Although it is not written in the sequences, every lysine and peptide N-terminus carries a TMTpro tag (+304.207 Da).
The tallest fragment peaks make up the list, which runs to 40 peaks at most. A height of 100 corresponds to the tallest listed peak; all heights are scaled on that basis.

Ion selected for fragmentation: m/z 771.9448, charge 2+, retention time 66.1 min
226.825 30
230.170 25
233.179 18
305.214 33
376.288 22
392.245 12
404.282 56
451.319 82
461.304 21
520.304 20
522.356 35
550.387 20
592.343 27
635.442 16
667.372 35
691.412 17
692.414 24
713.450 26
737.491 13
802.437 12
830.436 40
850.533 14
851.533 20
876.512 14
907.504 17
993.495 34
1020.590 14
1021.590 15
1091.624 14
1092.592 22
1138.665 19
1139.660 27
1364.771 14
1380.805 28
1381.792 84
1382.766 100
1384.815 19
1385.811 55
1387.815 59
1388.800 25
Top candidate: SGAFYYVK [99%]
Modified residues: only the fixed ones; Formula: C62[13C]14H113N11[15N]4O18; Explained intensity: 28%; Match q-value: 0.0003; Protein match: Protein-glutamate methylesterase/protein-glutamine glutaminase (cheB, P62635); Position in protein: 246-253; Species: Bdellovibrio bacteriovorus; Stretches of unproven order: G2-A3
What each peak is: intact tag at 305.214, b1 at 392.245, y1 at 451.319, b3 at 520.304, y2 at 550.387, b4 at 667.372, y3 at 713.450, a5 at 802.437, b5 at 830.436, y4 at 876.512, b6 at 993.495
Apparently also in the isolation window: VGMVNTLAK, charge 2, m/z 770.97; its peaks: b2 at 461.304, y2 at 522.356, b3 at 592.343, y3 at 635.442, b4 at 691.412, y5 at 850.533

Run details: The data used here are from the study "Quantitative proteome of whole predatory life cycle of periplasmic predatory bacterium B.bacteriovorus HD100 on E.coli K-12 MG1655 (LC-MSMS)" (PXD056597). The material is from Bdellovibrio bacteriovorus HD100. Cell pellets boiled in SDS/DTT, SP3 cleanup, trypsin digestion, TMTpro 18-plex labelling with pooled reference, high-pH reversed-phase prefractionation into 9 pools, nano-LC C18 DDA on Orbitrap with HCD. Sample conditions: strain: HD100 and K-12 MG1655; material: cell pellet; genotype: wild type; medium: Ca/HEPES buffer. The peptides come from proteins digested with trypsin. For these measurements the instrument was Orbitrap Fusion Lumos.